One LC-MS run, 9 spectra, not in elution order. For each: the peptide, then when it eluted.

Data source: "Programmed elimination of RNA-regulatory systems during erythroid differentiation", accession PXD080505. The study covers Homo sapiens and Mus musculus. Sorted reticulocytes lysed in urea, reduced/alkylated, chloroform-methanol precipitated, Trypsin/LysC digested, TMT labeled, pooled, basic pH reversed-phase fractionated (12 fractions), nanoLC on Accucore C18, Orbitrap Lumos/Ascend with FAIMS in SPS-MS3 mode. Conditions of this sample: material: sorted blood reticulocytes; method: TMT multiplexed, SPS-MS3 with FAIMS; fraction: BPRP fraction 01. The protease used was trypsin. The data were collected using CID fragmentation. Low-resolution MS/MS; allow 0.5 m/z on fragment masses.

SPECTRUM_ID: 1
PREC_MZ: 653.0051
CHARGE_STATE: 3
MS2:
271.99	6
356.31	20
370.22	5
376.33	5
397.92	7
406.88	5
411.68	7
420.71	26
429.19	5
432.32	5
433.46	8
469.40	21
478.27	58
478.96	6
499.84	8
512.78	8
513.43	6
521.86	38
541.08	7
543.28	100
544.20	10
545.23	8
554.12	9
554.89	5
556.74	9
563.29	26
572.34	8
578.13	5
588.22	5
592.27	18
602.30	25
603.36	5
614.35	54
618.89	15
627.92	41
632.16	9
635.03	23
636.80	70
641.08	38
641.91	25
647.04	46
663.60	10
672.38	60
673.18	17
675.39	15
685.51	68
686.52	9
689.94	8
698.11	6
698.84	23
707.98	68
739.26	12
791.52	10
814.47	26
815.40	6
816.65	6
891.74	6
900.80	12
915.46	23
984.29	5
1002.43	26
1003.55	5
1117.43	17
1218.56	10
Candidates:
- (tmt)-AMIGHTDSTEAAPGTIR, confident
Interpreted peaks:
| m/z | ion |
|---|---|
| 543.28 | y5+ |
| 614.35 | y6+ +A |
| 685.51 | y7+ +A |
| 814.47 | y8+ +E |
| 915.46 | y9+ +T |
| 1002.43 | y10+ +S |
| 1117.43 | y11+ +D |
| 1218.56 | y12+ +T |
| 432.32 | b2+ +(tmt)-AM |
| 602.30 | b4+ +IG |
| 739.26 | b5+ +H |
| 370.22 | b5++ |
| 420.71 | b6++ +T |
| 478.27 | b7++ +D |
| 521.86 | b8++ +S |
| 572.34 | b9++ +T |
| 636.80 | b10++ +E |
| 672.38 | b11++ +A |
| 707.98 | b12++ +A |
| 429.19 | y4-NH3+ |
| 512.78 | b8-H2O++ |
| 563.29 | b9-H2O++ |
| 627.92 | b10-H2O++ |
| 647.04 | parent-H2O+++ |
| 544.20 | y5+ isotope |
| 603.36 | b4+ isotope |
| 686.52 | y7+ isotope |
| 815.40 | y8+ isotope |
| 1003.55 | y10+ isotope |
Elution time: 20.6 minutes

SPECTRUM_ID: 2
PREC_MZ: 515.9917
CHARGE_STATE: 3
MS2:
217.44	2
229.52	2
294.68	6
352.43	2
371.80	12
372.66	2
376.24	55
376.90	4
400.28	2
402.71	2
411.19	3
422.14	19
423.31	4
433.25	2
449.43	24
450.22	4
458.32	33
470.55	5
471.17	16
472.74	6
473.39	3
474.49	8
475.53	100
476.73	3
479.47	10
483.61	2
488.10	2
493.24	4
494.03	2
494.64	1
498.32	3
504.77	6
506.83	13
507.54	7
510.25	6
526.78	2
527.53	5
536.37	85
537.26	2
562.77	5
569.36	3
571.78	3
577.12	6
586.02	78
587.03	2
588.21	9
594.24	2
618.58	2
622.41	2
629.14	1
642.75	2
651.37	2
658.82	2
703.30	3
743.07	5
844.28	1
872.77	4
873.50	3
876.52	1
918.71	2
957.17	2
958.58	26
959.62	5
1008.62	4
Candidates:
- (tmt)-GIAGTLTDIVK(tmt), confident
Interpreted peaks:
| m/z | ion |
|---|---|
| 376.24 | y1+ +K(tmt) |
| 475.53 | y2+ +V |
| 588.21 | y3+ +I |
| 703.30 | y4+ +D |
| 402.71 | y5++ +T |
| 471.17 | b3+ +(tmt)-GIA |
| 371.80 | b6++ +GTL |
| 422.14 | b7++ +T |
| 958.58 | b8+ +D |
| 479.47 | b8++ |
| 536.37 | b9++ +I |
| 586.02 | b10++ +V |
| 458.32 | y2-NH3+ |
| 959.62 | b8+ isotope |
Elution time: 69.3 minutes

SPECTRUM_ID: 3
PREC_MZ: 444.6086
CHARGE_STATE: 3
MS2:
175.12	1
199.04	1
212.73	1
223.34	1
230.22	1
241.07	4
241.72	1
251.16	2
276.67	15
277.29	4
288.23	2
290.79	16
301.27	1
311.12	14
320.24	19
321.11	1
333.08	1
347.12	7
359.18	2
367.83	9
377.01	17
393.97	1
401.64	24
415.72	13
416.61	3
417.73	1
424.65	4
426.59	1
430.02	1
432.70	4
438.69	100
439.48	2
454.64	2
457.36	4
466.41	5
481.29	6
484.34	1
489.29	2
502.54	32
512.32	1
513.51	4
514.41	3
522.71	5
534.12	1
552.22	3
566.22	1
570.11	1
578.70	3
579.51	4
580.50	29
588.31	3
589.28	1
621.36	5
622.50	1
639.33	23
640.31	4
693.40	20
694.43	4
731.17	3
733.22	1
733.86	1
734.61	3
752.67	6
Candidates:
- (tmt)-GHGVLHTLIR, confident
Interpreted peaks:
| m/z | ion |
|---|---|
| 401.64 | y3+ +LIR |
| 502.54 | y4+ +T |
| 639.33 | y5+ +H |
| 320.24 | y5++ |
| 752.67 | y6+ +L |
| 377.01 | y6++ |
| 481.29 | b3+ +(tmt)-GHG |
| 580.50 | b4+ +V |
| 290.79 | b4++ |
| 693.40 | b5+ +L |
| 415.72 | b6++ +H |
| 466.41 | b7++ +T |
| 579.51 | b9++ +LI |
| 367.83 | y6-H2O++ |
| 438.69 | parent-H2O+++ |
| 640.31 | y5+ isotope |
| 694.43 | b5+ isotope |
Elution time: 19.8 minutes

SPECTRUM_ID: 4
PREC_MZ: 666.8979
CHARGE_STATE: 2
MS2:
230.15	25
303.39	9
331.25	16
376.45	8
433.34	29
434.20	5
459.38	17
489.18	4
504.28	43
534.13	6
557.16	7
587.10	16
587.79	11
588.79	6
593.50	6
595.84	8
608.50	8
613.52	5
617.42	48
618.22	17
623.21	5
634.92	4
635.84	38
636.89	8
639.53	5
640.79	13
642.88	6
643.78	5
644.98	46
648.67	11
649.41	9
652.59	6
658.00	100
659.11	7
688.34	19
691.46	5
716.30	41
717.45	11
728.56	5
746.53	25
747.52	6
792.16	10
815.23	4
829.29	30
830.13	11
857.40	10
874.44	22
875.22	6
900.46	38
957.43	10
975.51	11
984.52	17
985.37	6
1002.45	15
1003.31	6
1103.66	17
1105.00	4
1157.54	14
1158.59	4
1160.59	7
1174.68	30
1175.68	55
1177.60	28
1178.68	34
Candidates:
- (tmt)-TQQEIAGK(tmt), confident
Interpreted peaks:
| m/z | ion |
|---|---|
| 376.45 | y1+ +K(tmt) |
| 433.34 | y2+ +G |
| 504.28 | y3+ +A |
| 617.42 | y4+ +I |
| 746.53 | y5+ +E |
| 874.44 | y6+ +Q |
| 1002.45 | y7+ +Q |
| 331.25 | b1+ +(tmt)-T |
| 459.38 | b2+ +Q |
| 587.10 | b3+ +Q |
| 716.30 | b4+ +E |
| 829.29 | b5+ +I |
| 900.46 | b6+ +A |
| 957.43 | b7+ +G |
| 728.56 | y5-H2O+ |
| 857.40 | y6-NH3+ |
| 984.52 | y7-H2O+ |
| 688.34 | a4+ |
| 658.00 | parent-H2O++ |
| 434.20 | y2+ isotope |
| 717.45 | b4+ isotope |
| 747.52 | y5+ isotope |
| 830.13 | b5+ isotope |
| 985.37 | y7-H2O+ isotope |
| 1003.31 | y7+ isotope |
Elution time: 12.6 minutes

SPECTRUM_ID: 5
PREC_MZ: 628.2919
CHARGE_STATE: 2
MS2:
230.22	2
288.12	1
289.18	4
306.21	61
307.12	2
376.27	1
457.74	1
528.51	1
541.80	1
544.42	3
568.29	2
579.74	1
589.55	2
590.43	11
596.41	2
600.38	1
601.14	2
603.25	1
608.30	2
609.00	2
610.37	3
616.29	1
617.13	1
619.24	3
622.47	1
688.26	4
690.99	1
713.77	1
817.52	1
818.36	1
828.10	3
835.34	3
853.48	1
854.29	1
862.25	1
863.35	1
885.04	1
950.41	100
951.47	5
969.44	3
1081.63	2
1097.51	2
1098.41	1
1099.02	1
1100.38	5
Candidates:
- (tmt)-GPC(cam)GSFDMR, confident
Interpreted peaks:
| m/z | ion |
|---|---|
| 306.21 | y2+ +MR |
| 969.44 | y8+ |
| 544.42 | b3+ +(tmt)-GPC(cam) |
| 688.26 | b5+ +GS |
| 835.34 | b6+ +F |
| 950.41 | b7+ +D |
| 289.18 | y2-NH3+ |
| 619.24 | parent-H2O++ |
Elution time: 18.6 minutes

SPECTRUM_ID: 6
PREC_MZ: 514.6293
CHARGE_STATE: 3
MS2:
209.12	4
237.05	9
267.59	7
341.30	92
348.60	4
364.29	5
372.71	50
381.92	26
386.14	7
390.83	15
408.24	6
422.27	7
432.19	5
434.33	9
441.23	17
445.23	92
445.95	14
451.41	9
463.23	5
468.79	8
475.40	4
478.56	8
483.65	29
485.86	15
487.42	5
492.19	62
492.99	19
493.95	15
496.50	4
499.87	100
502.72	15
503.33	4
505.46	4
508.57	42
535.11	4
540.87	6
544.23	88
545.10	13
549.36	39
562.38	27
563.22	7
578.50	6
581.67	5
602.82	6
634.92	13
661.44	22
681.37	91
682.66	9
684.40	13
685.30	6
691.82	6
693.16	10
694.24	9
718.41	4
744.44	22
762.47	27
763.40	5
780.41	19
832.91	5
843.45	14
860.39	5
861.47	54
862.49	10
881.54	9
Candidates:
- (tmt)-GFQVTVHVGNVR, confident
Interpreted peaks:
| m/z | ion |
|---|---|
| 445.23 | y4+ |
| 544.23 | y5+ +V |
| 681.37 | y6+ +H |
| 341.30 | y6++ |
| 780.41 | y7+ +V |
| 390.83 | y7++ |
| 881.54 | y8+ +T |
| 441.23 | y8++ |
| 434.33 | b2+ +(tmt)-GF |
| 562.38 | b3+ +Q |
| 661.44 | b4+ +V |
| 762.47 | b5+ +T |
| 861.47 | b6+ +V |
| 499.87 | b7++ +H |
| 549.36 | b8++ +V |
| 634.92 | b10++ +GN |
| 684.40 | b11++ +V |
| 744.44 | b5-H2O+ |
| 843.45 | b6-H2O+ |
| 422.27 | b6-H2O++ |
| 508.57 | parent-H2O+++ |
| 545.10 | y5+ isotope |
| 563.22 | b3+ isotope |
| 862.49 | b6+ isotope |
Elution time: 29.5 minutes

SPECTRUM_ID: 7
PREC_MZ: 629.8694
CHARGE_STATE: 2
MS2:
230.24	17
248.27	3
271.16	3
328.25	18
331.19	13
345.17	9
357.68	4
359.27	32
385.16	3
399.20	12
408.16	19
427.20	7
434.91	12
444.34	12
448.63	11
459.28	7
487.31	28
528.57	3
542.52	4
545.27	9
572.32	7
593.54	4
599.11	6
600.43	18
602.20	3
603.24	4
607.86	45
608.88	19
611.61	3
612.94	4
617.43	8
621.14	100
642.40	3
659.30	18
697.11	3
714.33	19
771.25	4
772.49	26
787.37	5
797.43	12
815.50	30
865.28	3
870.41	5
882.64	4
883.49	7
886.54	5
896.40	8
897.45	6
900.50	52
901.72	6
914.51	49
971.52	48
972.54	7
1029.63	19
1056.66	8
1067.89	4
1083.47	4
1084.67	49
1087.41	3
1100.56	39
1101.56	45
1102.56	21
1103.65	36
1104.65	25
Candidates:
- (tmt)-EQLNTVGLR, confident
Interpreted peaks:
| m/z | ion |
|---|---|
| 345.17 | y3+ +GLR |
| 444.34 | y4+ +V |
| 545.27 | y5+ +T |
| 659.30 | y6+ +N |
| 772.49 | y7+ +L |
| 900.50 | y8+ +Q |
| 359.27 | b1+ +(tmt)-E |
| 487.31 | b2+ +Q |
| 600.43 | b3+ +L |
| 714.33 | b4+ +N |
| 815.50 | b5+ +T |
| 914.51 | b6+ +V |
| 971.52 | b7+ +G |
| 1084.67 | b8+ +L |
| 271.16 | y2-NH3+ |
| 328.25 | y3-NH3+ |
| 427.20 | y4-NH3+ |
| 642.40 | y6-NH3+ |
| 882.64 | y8-H2O+ |
| 883.49 | y8-NH3+ |
| 797.43 | b5-H2O+ |
| 331.19 | a1+ |
| 459.28 | a2+ |
| 572.32 | a3+ |
| 886.54 | a6+ |
| 1056.66 | a8+ |
| 621.14 | parent-H2O++ |
| 972.54 | b7+ isotope |
Elution time: 24.7 minutes

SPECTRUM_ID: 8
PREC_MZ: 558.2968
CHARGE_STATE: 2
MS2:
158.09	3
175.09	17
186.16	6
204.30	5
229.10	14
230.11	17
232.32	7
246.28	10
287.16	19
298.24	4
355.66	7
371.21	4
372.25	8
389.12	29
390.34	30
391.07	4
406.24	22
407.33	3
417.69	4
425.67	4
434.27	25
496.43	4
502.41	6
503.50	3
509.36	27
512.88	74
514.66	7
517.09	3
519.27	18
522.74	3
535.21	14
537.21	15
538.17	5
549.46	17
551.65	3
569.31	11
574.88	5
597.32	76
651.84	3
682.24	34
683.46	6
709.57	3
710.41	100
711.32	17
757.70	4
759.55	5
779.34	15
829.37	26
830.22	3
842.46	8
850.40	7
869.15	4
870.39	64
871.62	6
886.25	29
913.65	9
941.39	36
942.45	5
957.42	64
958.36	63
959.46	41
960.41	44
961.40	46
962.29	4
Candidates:
- (tmt)-GFYIC(cam)AR, confident
Interpreted peaks:
| m/z | ion |
|---|---|
| 175.09 | y1+ +R |
| 246.28 | y2+ +A |
| 519.27 | y4+ +IC(cam) |
| 682.24 | y5+ +Y |
| 829.37 | y6+ +F |
| 287.16 | b1+ +(tmt)-G |
| 434.27 | b2+ +F |
| 597.32 | b3+ +Y |
| 710.41 | b4+ +I |
| 870.39 | b5+ +C(cam) |
| 941.39 | b6+ +A |
| 158.09 | y1-NH3+ |
| 229.10 | y2-NH3+ |
| 389.12 | y3-NH3+ |
| 569.31 | a3+ |
| 842.46 | a5+ |
| 406.24 | a2+ or y3+ |
| 549.46 | parent-H2O++ |
| 711.32 | b4+ isotope |
| 830.22 | y6+ isotope |
| 942.45 | b6+ isotope |
Elution time: 27.7 minutes

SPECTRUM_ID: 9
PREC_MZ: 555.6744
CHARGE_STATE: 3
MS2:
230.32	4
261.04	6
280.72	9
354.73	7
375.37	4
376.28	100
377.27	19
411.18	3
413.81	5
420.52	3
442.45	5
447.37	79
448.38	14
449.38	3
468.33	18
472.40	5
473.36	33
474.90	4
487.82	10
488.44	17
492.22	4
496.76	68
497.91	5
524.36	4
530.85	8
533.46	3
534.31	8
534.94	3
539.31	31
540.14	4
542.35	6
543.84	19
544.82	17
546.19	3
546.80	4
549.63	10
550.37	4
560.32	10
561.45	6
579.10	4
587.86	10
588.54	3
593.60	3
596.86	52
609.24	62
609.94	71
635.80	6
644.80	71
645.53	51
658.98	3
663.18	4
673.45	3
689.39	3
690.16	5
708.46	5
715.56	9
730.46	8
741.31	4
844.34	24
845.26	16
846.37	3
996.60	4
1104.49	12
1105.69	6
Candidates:
- (tmt)-LHVEINGISPK(tmt), confident
Interpreted peaks:
| m/z | ion |
|---|---|
| 376.28 | y1+ +K(tmt) |
| 473.36 | y2+ +P |
| 560.32 | y3+ +S |
| 280.72 | y3++ |
| 673.45 | y4+ +I |
| 730.46 | y5+ +G |
| 844.34 | y6+ +N |
| 543.84 | y8++ +EI |
| 593.60 | y9++ +V |
| 708.46 | b4+ |
| 354.73 | b4++ |
| 411.18 | b5++ +I |
| 468.33 | b6++ +N |
| 496.76 | b7++ +G |
| 596.86 | b9++ +IS |
| 645.53 | b10++ +P |
| 542.35 | y3-H2O+ |
| 487.82 | b7-H2O++ |
| 587.86 | b9-H2O++ |
| 549.63 | parent-H2O+++ |
| 377.27 | y1+ isotope |
| 845.26 | y6+ isotope |
Elution time: 49.0 minutes